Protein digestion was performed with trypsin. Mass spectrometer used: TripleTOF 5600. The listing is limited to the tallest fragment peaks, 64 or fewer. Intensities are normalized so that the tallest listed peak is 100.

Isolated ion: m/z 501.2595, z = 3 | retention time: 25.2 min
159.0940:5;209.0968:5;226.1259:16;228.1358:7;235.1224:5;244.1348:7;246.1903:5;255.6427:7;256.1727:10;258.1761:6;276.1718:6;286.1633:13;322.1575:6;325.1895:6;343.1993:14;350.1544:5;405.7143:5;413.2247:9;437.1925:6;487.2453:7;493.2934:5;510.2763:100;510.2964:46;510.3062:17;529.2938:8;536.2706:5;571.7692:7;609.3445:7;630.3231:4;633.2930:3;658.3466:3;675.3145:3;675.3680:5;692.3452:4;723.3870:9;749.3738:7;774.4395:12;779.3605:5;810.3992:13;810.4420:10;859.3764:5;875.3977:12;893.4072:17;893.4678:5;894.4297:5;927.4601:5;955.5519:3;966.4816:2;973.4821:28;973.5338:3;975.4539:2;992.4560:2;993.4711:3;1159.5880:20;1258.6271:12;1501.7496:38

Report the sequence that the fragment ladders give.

With m/z 501.2595 and charge 3+, the precursor has a neutral mass of 1500.757 Da.

y-ion ladder, read starting at the C-terminus, from H2O plus a proton (19.018):
y2 276.1718: +257.1540 = a gap (could be E + K, or R + T, in either order)
y3 413.2247: +137.0529 = H
y4 510.2763: +97.0516 = P
y5 609.3445: +99.0682 = V
y6 723.3870: +114.0425 = N
y8 973.4821: +250.0951 = a gap (could be C + F, or S + Y, in either order)
y10 1258.6271: +285.1450 = a gap (could be E + R, or V + W, in either order)
What remains between the final y ion and the whole peptide (MH+)? 243.14 = a gap (could be D + K, or R + S, in either order)

b ions: N-terminus first, starting mass one proton (1.007):
b2 244.1348: +243.1275 = a gap (could be D + K, or R + S, in either order)
b3 343.1993: +99.0645 = V
b4 529.2938: +186.0945 = W
b5 692.3452: +163.0514 = Y
b6 779.3605: +87.0153 = S
b7 893.4072: +114.0467 = N
b8 992.4560: +99.0488 = V

What the steps support is {243.1275}VWYSNVPH{257.1540}; they leave the rest open.

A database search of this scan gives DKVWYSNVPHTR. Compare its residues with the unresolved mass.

DK weighs 243.122, for the gap of 243.1275.
TR weighs 257.149, for the gap of 257.1540.
Its calculated mass is 1500.747 Da, and the precursor gives 1500.757.

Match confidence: 99%
Annotation: 510.2763 (y4), 1501.7496 (precursor), 973.4821 (y8), 1159.5880 (y9), 893.4072 (b7), 226.1259 (b2-18), 343.1993 (b3), 875.3977 (b7-18), 1258.6271 (y10), 810.4420 (y7), 723.3870 (y6), 413.2247 (y3), 529.2938 (b4), 244.1348 (b2), 571.7692 (y9-17^2), 255.6427 (y4^2), 487.2453 (y8^2), 609.3445 (y5), 276.1718 (y2), 322.1575 (internal WY-28), 325.1895 (b3-18), 235.1224 (internal PH), 159.0940 (Imm-W), 350.1544 (internal WY), 405.7143 (y7^2), 536.2706 (b9-18^2), 779.3605 (b6), 692.3452 (b5), 675.3145 (b5-17), 975.4539 (b8-17), 992.4560 (b8)